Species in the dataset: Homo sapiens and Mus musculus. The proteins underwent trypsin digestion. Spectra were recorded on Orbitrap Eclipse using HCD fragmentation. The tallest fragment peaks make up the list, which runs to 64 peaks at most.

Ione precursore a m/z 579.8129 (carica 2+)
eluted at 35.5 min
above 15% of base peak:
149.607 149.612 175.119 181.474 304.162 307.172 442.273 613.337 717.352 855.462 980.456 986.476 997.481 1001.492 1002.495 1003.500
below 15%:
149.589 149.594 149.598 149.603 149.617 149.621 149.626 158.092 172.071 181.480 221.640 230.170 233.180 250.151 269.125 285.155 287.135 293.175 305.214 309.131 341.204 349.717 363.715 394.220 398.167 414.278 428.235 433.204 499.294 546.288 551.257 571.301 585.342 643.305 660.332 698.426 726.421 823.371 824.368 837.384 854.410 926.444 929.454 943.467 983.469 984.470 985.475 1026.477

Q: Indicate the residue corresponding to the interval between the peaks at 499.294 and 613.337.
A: Peak-to-peak difference 114.043; matches asparagine (N), residue mass 114.043.

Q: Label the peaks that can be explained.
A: 175.119 -> y1 +R | 304.162 -> y2 +E | 433.204 -> y3 +E | 546.288 -> y4 +I | 660.332 -> y5 +N | 717.352 -> y6 +G | 442.273 -> b1 +(+304.21)-H | 499.294 -> b2 +G | 613.337 -> b3 +N | 726.421 -> b4 +I | 363.715 -> b4^2 | 855.462 -> b5 +E | 428.235 -> b5^2 | 158.092 -> y1-NH3 | 287.135 -> y2-NH3 | 643.305 -> y5-NH3 | 414.278 -> a1 | 585.342 -> a3 | 698.426 -> a4 | 571.301 -> p-NH3^2 | 285.155 -> int GNI | 305.214 -> cleaved tag

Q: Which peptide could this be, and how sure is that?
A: (+304.21)-HGNIEER
Reliability: 99%

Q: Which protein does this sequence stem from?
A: Liprin-alpha-1 (PPFIA1, Q13136, Homo sapiens), residues 409 to 415; the same sequence is also encoded elsewhere (other genes: 3).

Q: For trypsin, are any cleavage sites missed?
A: Count: 0.

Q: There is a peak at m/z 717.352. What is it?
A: That's y6 at m/z 717.352, in other words the last 6 residues (GNIEER), charge 1+.

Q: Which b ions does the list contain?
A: b1, b2, b3, b4 and b5.